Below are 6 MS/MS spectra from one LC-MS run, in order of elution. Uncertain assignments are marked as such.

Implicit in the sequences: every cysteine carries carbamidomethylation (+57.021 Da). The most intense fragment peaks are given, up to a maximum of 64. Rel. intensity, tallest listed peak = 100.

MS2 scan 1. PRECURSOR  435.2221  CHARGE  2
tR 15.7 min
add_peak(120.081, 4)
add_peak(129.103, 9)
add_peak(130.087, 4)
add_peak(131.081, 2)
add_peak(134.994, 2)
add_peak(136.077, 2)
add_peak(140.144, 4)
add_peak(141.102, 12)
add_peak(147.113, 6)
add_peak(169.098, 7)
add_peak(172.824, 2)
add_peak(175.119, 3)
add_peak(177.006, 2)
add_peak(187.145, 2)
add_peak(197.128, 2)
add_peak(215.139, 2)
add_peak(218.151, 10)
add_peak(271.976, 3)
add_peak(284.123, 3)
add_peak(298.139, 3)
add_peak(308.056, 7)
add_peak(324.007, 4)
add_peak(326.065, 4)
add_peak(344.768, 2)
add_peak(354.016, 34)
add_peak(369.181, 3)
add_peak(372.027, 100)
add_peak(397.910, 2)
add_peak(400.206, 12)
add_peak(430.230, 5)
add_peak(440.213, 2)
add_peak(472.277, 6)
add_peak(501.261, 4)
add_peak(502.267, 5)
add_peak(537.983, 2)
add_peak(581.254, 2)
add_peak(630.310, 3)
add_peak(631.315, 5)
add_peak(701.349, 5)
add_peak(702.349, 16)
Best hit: APAEAPDAK
Match probability: 0.99
Formula: C37H60N10O14
Peak annotations: 141.102 = a_2, 218.151 = y_2, 129.103 = y_1-H2O, 169.098 = b_2, 147.113 = y_1, 430.230 = y_4, 701.349 = y_7, 130.087 = y_1-NH3, 501.261 = y_5, 630.310 = y_6, 369.181 = b_4, 284.123 = internal-APD, 298.139 = internal-PAE, 440.213 = b_5, 581.254 = internal-PAEAPD

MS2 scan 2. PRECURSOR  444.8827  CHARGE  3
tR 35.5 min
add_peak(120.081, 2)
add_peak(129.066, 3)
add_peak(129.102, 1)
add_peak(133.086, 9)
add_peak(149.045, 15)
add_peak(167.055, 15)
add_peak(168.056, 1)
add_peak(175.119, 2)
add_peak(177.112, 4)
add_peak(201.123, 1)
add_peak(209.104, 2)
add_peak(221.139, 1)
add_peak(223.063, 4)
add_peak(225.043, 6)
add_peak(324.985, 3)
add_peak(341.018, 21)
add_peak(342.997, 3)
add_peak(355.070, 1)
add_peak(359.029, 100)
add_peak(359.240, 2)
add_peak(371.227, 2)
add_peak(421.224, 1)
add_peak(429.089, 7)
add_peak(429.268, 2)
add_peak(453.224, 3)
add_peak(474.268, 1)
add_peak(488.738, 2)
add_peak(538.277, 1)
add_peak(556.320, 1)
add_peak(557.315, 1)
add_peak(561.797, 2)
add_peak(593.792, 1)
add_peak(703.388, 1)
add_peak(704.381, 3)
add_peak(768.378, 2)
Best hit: GAEVAHFM(+15.99)N(+0.98)ALR
Match probability: 0.90
Formula: C57H89N17O18S
Peak annotations: 129.066 = b_2, 453.224 = y_7^2, 488.738 = y_8^2, 359.240 = y_3, 175.119 = y_1, 120.081 = Imm-F, 768.378 = y_6, 474.268 = y_4, 538.277 = y_9^2, 593.792 = y_10-H2O^2

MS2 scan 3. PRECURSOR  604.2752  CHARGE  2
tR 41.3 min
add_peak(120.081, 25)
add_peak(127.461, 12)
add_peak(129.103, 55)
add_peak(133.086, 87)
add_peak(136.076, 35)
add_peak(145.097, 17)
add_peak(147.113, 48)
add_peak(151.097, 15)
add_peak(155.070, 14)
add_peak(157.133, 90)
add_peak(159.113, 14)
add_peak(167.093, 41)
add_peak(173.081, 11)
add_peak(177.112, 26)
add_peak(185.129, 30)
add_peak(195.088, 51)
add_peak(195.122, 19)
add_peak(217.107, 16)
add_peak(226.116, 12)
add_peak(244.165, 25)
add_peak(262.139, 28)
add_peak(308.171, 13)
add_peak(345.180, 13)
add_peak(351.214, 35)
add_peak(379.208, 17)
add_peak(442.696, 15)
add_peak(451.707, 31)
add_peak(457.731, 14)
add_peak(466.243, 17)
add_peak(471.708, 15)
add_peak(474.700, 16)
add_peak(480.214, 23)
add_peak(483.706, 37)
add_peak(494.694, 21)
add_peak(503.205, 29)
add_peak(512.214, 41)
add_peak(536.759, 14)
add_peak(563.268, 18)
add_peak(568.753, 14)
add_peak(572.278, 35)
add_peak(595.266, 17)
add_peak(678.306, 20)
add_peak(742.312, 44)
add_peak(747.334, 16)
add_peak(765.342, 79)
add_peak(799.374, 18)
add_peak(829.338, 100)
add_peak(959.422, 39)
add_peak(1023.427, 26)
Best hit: ALGHSGFEM(+15.99)DK
Match probability: 0.99
Formula: C51H78N14O18S
Peak annotations: 829.338 = y_7, 157.133 = a_2, 765.342 = y_7-CH4SO, 129.103 = y_1-H2O, 195.088 = internal-GH, 147.113 = y_1, 742.312 = y_6, 167.093 = internal-GH-CO, 512.214 = y_9^2, 959.422 = y_9-CH4SO, 483.706 = y_8^2, 572.278 = precursor-CH4SO^2, 351.214 = a_4, 451.707 = y_8-CH4SO^2, 185.129 = b_2, 503.205 = y_9-H2O^2, 262.139 = y_2, 1023.427 = y_9, 120.081 = Imm-F, 480.214 = y_9-CH4SO^2, 678.306 = y_6-CH4SO, 799.374 = b_8, 595.266 = precursor-H2O^2, 379.208 = b_4, 466.243 = b_5, 474.700 = y_8-H2O^2, 568.753 = y_10^2, 536.759 = y_10-CH4SO^2, 308.171 = internal-LGH, 345.180 = y_3-CH4SO

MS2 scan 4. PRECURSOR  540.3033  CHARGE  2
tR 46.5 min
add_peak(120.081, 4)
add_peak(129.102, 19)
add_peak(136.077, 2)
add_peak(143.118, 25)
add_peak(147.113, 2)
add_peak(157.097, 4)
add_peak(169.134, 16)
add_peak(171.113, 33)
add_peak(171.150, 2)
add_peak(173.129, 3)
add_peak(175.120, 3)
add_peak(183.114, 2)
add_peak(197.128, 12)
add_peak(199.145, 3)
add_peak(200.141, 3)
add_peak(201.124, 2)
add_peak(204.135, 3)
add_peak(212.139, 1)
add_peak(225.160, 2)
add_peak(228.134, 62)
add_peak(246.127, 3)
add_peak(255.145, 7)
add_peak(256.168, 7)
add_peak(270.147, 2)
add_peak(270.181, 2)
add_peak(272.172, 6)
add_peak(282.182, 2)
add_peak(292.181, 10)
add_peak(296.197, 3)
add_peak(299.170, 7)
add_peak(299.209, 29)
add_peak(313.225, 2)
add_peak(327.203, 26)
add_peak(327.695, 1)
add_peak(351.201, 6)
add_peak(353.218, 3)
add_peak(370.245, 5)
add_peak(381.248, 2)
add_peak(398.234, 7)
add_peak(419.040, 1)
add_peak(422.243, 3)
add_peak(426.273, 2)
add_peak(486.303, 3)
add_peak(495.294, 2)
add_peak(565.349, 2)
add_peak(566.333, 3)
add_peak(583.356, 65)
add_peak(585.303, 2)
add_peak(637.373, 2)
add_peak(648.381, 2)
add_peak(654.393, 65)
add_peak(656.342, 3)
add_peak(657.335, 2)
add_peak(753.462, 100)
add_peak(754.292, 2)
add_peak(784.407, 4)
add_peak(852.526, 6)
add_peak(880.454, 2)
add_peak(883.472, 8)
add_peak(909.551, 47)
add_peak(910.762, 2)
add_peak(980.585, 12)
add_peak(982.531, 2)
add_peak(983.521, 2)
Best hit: PVVQAYAFGK
Match probability: 0.90
Formula: C52H78N12O13
Peak annotations: 129.102 = y_1-H2O, 169.134 = a_2, 197.128 = b_2, 883.472 = y_8, 351.201 = y_3, 120.081 = Imm-F, 784.407 = y_7, 422.243 = y_4, 296.197 = b_3, 204.135 = y_2, 656.342 = y_6, 982.531 = y_9, 585.303 = y_5, 147.113 = y_1, 495.294 = b_5, 136.077 = Imm-Y

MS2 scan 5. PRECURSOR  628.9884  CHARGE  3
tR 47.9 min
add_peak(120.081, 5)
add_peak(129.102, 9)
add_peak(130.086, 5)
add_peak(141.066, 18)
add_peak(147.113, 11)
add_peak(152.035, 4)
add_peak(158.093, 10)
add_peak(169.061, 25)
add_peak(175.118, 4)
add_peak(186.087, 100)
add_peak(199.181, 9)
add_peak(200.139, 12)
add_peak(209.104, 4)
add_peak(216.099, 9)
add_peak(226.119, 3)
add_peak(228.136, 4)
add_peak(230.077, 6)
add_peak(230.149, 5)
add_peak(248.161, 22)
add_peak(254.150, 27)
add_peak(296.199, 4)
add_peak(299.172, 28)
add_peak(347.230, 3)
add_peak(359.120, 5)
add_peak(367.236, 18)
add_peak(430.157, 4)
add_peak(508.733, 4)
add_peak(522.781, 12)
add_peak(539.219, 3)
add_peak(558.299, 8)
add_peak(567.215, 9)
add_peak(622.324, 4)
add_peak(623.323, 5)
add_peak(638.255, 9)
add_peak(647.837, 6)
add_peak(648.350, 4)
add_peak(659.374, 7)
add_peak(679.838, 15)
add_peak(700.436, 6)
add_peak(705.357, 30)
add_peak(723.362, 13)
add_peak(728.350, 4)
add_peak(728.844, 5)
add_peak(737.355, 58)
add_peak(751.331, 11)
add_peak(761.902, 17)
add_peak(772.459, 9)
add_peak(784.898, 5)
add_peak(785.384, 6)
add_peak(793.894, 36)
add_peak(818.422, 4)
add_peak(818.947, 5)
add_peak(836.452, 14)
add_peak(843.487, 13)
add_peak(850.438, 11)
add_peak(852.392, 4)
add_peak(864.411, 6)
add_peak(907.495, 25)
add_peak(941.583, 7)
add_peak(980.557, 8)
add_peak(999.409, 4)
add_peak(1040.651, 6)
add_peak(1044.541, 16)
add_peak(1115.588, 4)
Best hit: ANLLN(+0.98)NEAHAITM(+15.99)QVTK
Match probability: 0.90
Other contenders: ANLLNN(+0.98)EAHAITM(+15.99)QVTK (prob. 0.10)
Same sequence; the site is what is uncertain.
Formula: C79H133N23O28S
Peak annotations (top candidate): 186.087 = b_2, 737.355 = y_13^2, 793.894 = y_14^2, 705.357 = y_6-H2O, 299.172 = b_3, 169.061 = b_2-NH3, 907.495 = y_8, 248.161 = y_2, 761.902 = y_14-CH4SO^2, 1044.541 = y_9, 679.838 = y_12^2, 836.452 = y_7, 723.362 = y_6, 200.139 = internal-NL-CO, 522.781 = y_9^2, 147.113 = y_1, 850.438 = y_15^2, 158.093 = a_2, 129.102 = y_1-H2O, 772.459 = y_7-CH4SO, 980.557 = y_9-CH4SO, 558.299 = y_10^2, 659.374 = y_6-CH4SO, 785.384 = y_14-NH3^2, 230.077 = internal-N(+0.98)N, 647.837 = y_12-CH4SO^2, 728.844 = y_13-NH3^2, 784.898 = y_14-H2O^2, 230.149 = y_2-H2O, 359.120 = internal-N(+0.98)NE, 130.086 = y_1-NH3, 209.104 = internal-AH, 1115.588 = y_10, 228.136 = internal-NL, 728.350 = y_13-H2O^2, 622.324 = y_5, 430.157 = internal-N(+0.98)NEA, 347.230 = y_3

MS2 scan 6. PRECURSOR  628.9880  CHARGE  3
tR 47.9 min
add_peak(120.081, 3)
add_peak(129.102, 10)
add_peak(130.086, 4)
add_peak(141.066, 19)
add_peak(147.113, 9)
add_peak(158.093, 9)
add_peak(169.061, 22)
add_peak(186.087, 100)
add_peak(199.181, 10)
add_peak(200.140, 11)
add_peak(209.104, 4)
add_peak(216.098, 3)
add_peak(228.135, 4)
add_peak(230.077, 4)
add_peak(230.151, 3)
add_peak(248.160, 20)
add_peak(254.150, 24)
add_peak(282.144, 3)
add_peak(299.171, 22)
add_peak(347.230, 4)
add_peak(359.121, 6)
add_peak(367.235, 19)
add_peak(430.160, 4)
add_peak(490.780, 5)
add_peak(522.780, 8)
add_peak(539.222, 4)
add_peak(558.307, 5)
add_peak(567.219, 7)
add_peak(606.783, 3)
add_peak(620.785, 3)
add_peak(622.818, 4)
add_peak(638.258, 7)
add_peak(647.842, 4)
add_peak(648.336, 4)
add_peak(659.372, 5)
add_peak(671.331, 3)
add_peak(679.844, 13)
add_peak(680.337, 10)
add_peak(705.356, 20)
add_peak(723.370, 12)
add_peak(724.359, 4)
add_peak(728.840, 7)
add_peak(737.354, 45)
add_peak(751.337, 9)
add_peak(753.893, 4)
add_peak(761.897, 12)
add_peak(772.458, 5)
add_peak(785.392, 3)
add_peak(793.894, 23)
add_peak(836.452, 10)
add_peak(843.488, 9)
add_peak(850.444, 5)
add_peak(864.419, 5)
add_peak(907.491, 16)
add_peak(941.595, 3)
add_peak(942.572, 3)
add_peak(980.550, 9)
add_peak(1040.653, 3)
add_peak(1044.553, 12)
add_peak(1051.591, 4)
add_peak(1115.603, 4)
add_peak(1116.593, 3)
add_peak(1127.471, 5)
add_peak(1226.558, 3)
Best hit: ANLLN(+0.98)NEAHAITM(+15.99)QVTK
Match probability: 0.60
Other contenders: ANLLNN(+0.98)EAHAITM(+15.99)QVTK (prob. 0.40)
Same sequence; the site is what is uncertain.
Peak annotations (top candidate): 186.087 = b_2, 737.354 = y_13^2, 793.894 = y_14^2, 299.171 = b_3, 169.061 = b_2-NH3, 248.160 = y_2, 705.356 = y_6-H2O, 907.491 = y_8, 679.844 = y_12^2, 1044.553 = y_9, 723.370 = y_6, 761.897 = y_14-CH4SO^2, 200.140 = internal-NL-CO, 836.452 = y_7, 129.102 = y_1-H2O, 843.488 = y_8-CH4SO, 147.113 = y_1, 158.093 = a_2, 980.550 = y_9-CH4SO, 522.780 = y_9^2, 728.840 = y_13-NH3^2, 359.121 = internal-N(+0.98)NE, 659.372 = y_6-CH4SO, 772.458 = y_7-CH4SO, 850.444 = y_15^2, 490.780 = y_9-CH4SO^2, 1115.603 = y_10, 430.160 = internal-N(+0.98)NEA, 228.135 = internal-NL, 230.077 = internal-N(+0.98)N, 209.104 = internal-AH, 647.842 = y_12-CH4SO^2, 347.230 = y_3, 130.086 = y_1-NH3, 1051.591 = y_10-CH4SO, 622.818 = y_11^2, 785.392 = y_14-NH3^2, 230.151 = y_2-H2O, 282.144 = b_3-NH3, 671.331 = y_12-NH3^2

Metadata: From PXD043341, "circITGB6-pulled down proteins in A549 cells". The sample comes from Homo sapiens. The study asks how the TGFβ-induced circular RNA circITGB6 promotes epithelial-mesenchymal transition and metastasis. Recorded for this sample: strain: A549; material: cell lysate pull-down eluate. Protease: trypsin. Fragmentation was carried out by HCD, with Q Exactive as the instrument.